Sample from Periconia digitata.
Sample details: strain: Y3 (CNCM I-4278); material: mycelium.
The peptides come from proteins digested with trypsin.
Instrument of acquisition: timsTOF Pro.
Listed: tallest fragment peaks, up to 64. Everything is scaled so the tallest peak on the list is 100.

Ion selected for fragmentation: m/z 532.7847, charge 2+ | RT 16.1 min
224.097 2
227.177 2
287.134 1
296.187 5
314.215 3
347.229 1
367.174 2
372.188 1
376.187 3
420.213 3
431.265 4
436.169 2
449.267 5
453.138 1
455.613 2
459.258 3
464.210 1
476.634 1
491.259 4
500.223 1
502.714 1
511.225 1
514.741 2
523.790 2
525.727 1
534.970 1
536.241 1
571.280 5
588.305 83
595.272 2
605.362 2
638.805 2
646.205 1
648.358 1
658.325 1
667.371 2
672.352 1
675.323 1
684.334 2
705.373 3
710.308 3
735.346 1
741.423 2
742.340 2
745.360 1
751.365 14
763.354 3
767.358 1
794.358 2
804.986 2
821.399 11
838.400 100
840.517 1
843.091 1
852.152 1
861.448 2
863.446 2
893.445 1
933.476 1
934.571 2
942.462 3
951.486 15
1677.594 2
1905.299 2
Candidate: ILSYPASTGR (prob. 99%)
Modifications: none | Formula: C47H77N13O15 | Share of listed intensity explained: 69% | Cleavages seen: 6 of 9 | Source protein: Thioredoxin domain-containing protein (PDIGIT_LOCUS8999, A0A9W4UGS5) | Residues: 145-154 | Precursor neutral mass: 1063.555 Da | Specificity: one end was not made by the enzyme | Stretches of unproven order: S7-R10
Labelled peaks:
ion	m/z
y8	838.400
y6	588.305
y9	951.486
y7	751.365
y6-NH3	571.280
y5	491.259
y7 2+	376.187
y4	420.213
b4-H2O	459.258
p-H2O 2+	523.790
b2	227.177
y9-H2O	933.476